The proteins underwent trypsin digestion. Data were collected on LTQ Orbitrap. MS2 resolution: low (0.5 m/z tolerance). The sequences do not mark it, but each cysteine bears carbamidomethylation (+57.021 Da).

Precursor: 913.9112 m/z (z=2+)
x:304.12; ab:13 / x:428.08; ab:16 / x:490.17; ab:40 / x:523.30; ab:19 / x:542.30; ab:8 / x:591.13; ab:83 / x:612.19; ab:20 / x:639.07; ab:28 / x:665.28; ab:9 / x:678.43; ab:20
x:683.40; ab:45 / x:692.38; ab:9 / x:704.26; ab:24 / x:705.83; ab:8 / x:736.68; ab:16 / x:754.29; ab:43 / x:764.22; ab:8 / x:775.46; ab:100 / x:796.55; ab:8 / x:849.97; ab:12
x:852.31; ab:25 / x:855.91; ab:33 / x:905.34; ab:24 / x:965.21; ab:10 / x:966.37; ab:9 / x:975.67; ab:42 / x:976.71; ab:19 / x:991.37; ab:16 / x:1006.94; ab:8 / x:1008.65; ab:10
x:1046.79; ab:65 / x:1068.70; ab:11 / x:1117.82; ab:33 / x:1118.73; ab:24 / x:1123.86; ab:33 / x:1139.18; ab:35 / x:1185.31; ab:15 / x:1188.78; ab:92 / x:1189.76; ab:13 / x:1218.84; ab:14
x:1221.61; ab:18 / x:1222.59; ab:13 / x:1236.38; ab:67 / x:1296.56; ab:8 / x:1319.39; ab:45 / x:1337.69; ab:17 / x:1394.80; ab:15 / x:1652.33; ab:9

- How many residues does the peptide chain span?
  A total of 18 residues.

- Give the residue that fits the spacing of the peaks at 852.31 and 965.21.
  Between the peaks lies a gap of 112.90, matching leucine or isoleucine (L/I), for which the residue mass is 113.08.

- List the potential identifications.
  1) S[Phospho]GDDAIAAALSAITGEER - 0.99

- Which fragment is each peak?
  - 304.12: y2
- 490.17: y4
- 591.13: y5
- 704.26: y6
- 775.46: y7
- 975.67: y9
- 1046.79: y10
- 1117.82: y11
- 1188.78: y12
- 639.07: b6
- 852.31: b9
- 965.21: b10
- 1236.38: b13
- 1337.69: b14
- 1394.80: b15
- 428.08: b5-H3PO4
- 612.19: b7-H3PO4
- 692.38: b7-H2O
- 683.40: b8-H3PO4
- 764.22: b8-NH3
- 754.29: b9-H3PO4
- 1296.56: b15-H3PO4
- 976.71: y9 M+1
- 1118.73: y11 M+1
- 1189.76: y12 M+1